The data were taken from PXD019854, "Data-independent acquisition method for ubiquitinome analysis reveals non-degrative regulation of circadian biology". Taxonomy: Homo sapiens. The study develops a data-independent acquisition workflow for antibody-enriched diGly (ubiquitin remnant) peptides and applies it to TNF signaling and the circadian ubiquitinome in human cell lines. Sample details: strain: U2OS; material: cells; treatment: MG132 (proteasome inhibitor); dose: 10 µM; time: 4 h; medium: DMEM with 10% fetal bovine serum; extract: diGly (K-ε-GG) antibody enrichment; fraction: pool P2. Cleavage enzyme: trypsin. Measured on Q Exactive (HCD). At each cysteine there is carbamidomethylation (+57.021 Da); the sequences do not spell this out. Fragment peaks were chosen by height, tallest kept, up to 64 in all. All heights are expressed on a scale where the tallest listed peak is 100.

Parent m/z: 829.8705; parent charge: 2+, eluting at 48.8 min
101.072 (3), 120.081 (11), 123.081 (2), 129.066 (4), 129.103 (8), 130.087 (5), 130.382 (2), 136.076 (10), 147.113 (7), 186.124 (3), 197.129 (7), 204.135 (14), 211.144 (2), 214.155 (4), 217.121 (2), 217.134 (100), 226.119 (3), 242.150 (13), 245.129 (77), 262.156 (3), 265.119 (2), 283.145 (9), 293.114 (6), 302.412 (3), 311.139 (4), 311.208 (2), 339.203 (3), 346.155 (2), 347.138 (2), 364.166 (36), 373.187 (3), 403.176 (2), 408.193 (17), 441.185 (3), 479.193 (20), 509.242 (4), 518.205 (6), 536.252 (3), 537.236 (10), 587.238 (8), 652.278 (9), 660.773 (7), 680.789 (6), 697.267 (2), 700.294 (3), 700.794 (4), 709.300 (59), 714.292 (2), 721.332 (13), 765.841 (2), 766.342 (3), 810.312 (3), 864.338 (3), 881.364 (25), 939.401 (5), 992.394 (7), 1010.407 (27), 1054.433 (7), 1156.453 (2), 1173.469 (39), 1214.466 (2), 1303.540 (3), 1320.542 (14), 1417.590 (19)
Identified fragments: 147.113 (y1 +K) | 204.135 (y2 +G) | 364.166 (y3 +C) | 479.193 (y4 +D) | 721.332 (y5 +K(+114.04)) | 881.364 (y6 +C) | 441.185 (y6 2+) | 1010.407 (y7 +E) | 1173.469 (y8 +Y) | 587.238 (y8 2+) | 1320.542 (y9 +F) | 660.773 (y9 2+) | 1417.590 (y10 +P) | 709.300 (y10 2+) | 765.841 (y11 2+ +I) | 129.066 (b2 +GA) | 242.150 (b3 +I) | 339.203 (b4 +P) | 129.103 (y1-H2O) | 130.087 (y1-NH3) | 186.124 (y2-H2O) | 346.155 (y3-H2O) | 347.138 (y3-NH3) | 864.338 (y6-NH3) | 992.394 (y7-H2O) | 1156.453 (y8-NH3) | 700.294 (y10-H2O 2+) | 101.072 (a2) | 214.155 (a3) | 311.208 (a4) | 211.144 (internal IP) | 217.134 (internal PF-CO) | 245.129 (internal PF) | 265.119 (internal YE-CO) | 283.145 (internal FY-CO) | 293.114 (internal YE) | 311.139 (internal FY) | 403.176 (internal CK(+114.04)) | 408.193 (internal PFY) | 518.205 (internal CK(+114.04)D) | 537.236 (internal PFYE) | 697.267 (internal PFYEC) | 939.401 (internal PFYECK(+114.04)) | 120.081 (immonium F) | 136.076 (immonium Y) | 700.794 (y10-H2O 2+ isotope) | 766.342 (y11 2+ isotope)
Leading candidate: GAIPFYECK(+114.04)DCGK - 0.99
Modifications: a diglycine remnant of ubiquitin on K9
Precursor error: +2.2 ppm
Explained intensity: 91%
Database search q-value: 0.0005
Neutral mass: 1657.726 Da
Stretches of unproven order: G1-A2